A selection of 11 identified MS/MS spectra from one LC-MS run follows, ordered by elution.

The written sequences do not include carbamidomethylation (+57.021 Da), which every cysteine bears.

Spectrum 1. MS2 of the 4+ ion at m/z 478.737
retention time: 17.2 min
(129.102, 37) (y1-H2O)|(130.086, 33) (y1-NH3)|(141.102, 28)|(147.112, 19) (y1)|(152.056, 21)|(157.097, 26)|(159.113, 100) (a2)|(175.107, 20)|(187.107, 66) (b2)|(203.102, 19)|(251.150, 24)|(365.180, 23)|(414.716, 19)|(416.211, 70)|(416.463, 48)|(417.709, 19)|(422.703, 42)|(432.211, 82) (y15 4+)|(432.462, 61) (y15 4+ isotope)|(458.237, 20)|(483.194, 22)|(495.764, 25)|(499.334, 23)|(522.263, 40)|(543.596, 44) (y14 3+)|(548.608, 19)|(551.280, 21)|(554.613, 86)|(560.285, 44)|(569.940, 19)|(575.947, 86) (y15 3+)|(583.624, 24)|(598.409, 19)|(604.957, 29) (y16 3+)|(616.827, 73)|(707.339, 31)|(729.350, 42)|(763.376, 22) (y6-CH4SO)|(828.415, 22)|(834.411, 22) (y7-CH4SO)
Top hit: VSPATRSDTVATM(+15.99)M(+15.99)REK (0.90)
Molecular formula: C76H134N24O29S2
Bond coverage: 4 of 16
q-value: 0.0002
Measured neutral mass: 1910.919 Da

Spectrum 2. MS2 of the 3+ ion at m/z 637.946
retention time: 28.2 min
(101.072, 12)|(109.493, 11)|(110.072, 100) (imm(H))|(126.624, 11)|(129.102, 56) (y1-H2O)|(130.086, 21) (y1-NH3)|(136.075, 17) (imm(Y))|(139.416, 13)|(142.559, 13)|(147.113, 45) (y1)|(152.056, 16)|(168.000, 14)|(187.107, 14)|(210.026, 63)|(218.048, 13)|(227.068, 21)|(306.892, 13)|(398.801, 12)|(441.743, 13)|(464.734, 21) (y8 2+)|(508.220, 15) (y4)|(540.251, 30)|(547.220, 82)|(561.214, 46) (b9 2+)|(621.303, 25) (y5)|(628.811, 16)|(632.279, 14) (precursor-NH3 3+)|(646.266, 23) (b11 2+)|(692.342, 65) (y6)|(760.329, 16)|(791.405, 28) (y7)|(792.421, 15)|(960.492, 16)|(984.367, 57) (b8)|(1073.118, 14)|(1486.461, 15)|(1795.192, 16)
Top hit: CYRCGETGHVAINCSK (0.90)
Molecular formula: C76H122N26O26S3
Bond coverage: 6 of 15
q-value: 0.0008
Measured neutral mass: 1910.816 Da

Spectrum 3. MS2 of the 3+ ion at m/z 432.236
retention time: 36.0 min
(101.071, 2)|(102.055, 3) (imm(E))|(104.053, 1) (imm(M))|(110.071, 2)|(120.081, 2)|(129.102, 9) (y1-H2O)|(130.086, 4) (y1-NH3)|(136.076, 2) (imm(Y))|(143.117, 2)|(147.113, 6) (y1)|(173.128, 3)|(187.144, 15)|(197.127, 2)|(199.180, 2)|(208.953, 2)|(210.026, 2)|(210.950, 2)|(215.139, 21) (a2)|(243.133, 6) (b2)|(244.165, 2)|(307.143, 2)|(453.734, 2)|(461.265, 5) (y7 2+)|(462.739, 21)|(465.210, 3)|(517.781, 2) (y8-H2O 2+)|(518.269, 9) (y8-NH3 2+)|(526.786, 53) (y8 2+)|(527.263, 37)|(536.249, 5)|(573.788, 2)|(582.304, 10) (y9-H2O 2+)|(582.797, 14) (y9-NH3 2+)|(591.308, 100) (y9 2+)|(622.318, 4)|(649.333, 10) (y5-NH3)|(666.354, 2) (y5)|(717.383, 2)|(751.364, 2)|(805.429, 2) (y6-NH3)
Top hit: IEMVRAYREK (0.99)
Molecular formula: C56H95N17O16S
Bond coverage: 5 of 9
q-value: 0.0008
Measured neutral mass: 1293.686 Da

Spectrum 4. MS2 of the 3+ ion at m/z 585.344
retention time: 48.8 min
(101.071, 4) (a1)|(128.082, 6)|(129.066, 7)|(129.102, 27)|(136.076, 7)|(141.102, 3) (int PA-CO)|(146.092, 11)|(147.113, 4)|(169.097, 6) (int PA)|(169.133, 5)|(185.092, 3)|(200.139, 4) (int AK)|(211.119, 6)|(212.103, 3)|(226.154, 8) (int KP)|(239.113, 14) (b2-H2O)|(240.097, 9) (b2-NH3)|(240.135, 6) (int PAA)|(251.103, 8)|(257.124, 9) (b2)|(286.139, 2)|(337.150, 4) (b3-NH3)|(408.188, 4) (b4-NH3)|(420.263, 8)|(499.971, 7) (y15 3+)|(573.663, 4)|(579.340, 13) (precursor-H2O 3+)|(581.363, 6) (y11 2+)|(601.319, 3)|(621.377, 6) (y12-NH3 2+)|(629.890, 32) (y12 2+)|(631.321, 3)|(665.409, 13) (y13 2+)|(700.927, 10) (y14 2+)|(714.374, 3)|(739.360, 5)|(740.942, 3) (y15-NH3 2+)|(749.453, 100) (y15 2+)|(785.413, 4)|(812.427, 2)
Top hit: QQPAAPPAVVRAPAKPR (0.90)
Molecular formula: C78H132N26O20
Bond coverage: 5 of 16
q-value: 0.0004
Measured neutral mass: 1753.010 Da

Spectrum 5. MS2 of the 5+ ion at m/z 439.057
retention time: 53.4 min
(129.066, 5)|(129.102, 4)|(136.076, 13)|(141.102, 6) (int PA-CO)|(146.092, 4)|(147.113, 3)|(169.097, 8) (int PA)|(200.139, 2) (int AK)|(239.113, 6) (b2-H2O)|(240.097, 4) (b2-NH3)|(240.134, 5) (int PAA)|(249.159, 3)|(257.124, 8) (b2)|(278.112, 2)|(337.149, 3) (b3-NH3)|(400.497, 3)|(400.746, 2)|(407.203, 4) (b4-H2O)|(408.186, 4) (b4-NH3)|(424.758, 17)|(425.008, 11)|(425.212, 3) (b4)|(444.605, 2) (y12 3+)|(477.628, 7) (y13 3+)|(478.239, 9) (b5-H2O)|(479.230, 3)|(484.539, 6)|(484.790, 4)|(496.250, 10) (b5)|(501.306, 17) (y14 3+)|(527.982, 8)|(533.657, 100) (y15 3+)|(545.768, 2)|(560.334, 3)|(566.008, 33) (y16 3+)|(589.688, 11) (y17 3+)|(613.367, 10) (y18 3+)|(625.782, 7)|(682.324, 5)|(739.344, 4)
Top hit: QQPAAPPAVVRAPAKPRSPPR (0.90)
Molecular formula: C97H163N33O25
Bond coverage: 8 of 20
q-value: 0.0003
Measured neutral mass: 2190.249 Da

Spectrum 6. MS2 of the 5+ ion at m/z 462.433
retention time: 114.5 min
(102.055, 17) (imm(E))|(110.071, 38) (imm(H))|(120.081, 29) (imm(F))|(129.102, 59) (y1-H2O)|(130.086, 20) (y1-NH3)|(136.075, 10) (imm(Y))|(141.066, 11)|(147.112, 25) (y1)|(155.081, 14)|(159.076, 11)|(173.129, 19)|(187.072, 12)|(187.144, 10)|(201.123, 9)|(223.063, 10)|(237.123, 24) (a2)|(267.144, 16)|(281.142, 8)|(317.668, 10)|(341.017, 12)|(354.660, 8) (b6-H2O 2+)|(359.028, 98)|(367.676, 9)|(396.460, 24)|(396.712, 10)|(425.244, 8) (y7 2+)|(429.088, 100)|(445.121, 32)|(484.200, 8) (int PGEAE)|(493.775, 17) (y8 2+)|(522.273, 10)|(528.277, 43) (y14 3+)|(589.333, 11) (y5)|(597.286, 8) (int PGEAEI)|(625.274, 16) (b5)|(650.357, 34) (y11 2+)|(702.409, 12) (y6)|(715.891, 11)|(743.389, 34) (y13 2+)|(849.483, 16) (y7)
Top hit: TYRGM(+15.99)TPGEAEIHFLENAKK (0.90)
Molecular formula: C101H158N28O32S
Bond coverage: 9 of 19
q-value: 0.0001
Measured neutral mass: 2307.129 Da

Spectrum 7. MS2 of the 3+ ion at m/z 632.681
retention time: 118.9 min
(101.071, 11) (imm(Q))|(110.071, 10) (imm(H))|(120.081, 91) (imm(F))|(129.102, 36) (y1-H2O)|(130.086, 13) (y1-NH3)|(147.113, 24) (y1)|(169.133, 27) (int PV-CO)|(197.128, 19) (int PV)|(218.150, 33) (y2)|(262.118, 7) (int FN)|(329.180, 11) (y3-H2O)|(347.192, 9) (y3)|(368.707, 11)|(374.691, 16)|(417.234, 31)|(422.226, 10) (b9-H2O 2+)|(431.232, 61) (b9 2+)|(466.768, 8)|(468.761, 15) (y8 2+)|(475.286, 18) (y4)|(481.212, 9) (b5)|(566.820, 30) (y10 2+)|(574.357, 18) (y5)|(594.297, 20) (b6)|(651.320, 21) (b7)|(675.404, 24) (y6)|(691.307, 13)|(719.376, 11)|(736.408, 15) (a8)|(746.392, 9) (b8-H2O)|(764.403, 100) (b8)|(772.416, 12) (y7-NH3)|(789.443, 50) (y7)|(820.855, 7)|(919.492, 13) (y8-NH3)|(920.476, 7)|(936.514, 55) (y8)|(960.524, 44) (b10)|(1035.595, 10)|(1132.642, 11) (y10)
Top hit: GGQTHLGLPVFNTVKEAK (0.99)
Molecular formula: C85H138N24O25
Bond coverage: 13 of 17
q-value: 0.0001
Measured neutral mass: 1895.021 Da

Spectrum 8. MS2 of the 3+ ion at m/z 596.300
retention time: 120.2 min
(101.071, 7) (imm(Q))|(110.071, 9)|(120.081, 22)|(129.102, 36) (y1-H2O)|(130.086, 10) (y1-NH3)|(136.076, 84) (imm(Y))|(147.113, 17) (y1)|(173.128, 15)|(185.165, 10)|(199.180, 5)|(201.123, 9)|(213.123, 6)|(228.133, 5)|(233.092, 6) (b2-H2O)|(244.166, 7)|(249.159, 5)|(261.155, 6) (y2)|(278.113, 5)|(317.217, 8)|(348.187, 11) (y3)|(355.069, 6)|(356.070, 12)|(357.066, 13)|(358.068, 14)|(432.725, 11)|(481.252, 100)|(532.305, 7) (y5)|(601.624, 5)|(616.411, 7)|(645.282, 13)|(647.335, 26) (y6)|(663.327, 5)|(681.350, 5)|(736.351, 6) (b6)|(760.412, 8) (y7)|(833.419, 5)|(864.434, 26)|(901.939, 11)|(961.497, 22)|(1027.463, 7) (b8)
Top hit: YSDKELQYIDAISNK (0.99)
Molecular formula: C79H123N19O28
Bond coverage: 7 of 14
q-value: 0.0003
Measured neutral mass: 1785.878 Da

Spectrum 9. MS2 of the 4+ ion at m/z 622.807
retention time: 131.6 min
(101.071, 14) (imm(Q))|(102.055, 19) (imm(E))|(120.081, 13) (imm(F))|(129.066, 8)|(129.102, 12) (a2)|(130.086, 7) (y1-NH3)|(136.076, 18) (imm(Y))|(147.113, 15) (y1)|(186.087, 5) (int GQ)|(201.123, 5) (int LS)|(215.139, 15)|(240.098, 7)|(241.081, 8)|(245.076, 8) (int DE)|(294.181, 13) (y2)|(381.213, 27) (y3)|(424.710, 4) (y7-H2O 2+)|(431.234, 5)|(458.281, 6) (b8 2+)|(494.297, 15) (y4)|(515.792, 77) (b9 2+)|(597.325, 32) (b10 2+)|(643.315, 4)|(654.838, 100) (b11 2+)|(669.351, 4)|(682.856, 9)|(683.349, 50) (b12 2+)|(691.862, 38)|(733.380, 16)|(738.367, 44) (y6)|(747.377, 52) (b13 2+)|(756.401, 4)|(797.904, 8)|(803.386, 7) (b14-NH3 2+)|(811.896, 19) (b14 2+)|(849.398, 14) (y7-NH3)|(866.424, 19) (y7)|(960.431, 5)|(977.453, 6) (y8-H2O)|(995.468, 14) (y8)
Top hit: GVRVRALYDYDGQEQDELSFK (0.99)
Molecular formula: C109H166N30O37
Bond coverage: 12 of 20
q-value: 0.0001
Measured neutral mass: 2487.199 Da

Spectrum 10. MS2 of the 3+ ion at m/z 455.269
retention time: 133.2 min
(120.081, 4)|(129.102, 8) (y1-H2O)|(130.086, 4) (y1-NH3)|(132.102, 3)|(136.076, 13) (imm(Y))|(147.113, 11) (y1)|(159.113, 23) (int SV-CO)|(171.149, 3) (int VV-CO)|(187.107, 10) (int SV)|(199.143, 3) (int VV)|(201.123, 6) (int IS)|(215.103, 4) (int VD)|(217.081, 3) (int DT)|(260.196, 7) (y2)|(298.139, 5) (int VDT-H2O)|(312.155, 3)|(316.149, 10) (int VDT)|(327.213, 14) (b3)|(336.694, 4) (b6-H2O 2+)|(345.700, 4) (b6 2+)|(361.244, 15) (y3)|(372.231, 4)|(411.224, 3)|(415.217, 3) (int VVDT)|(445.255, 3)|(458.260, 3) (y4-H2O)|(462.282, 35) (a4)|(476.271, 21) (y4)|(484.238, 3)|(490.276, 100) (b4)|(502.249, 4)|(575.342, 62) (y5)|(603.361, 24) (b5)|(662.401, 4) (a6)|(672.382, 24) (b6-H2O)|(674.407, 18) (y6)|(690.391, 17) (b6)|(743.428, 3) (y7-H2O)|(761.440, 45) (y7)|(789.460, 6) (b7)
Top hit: RLGYISVVDTLK (0.99)
Molecular formula: C62H106N16O18
Bond coverage: 9 of 11
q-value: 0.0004
Measured neutral mass: 1362.785 Da

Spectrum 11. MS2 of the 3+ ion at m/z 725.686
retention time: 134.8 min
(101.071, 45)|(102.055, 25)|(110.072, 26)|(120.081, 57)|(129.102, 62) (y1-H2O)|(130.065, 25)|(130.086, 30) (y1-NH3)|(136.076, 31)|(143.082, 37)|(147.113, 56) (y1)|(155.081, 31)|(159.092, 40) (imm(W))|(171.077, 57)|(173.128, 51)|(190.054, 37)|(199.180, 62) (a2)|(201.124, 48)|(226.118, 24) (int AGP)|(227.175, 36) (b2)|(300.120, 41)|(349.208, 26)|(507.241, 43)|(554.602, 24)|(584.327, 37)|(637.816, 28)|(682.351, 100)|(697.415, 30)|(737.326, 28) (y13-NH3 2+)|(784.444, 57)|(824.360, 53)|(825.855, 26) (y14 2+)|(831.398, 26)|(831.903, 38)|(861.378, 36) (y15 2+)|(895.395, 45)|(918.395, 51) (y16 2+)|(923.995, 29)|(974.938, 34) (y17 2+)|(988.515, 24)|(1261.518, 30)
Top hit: ILLNACCPGWVRTDM(+15.99)AGPK (0.90)
Molecular formula: C93H151N27O27S3
Bond coverage: 5 of 18
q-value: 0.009
Measured neutral mass: 2174.036 Da

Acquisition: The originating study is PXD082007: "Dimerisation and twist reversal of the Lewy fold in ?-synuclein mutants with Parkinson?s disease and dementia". The sample material stems from Homo sapiens. The peptides result from digestion with trypsin. Fragmentation method: HCD.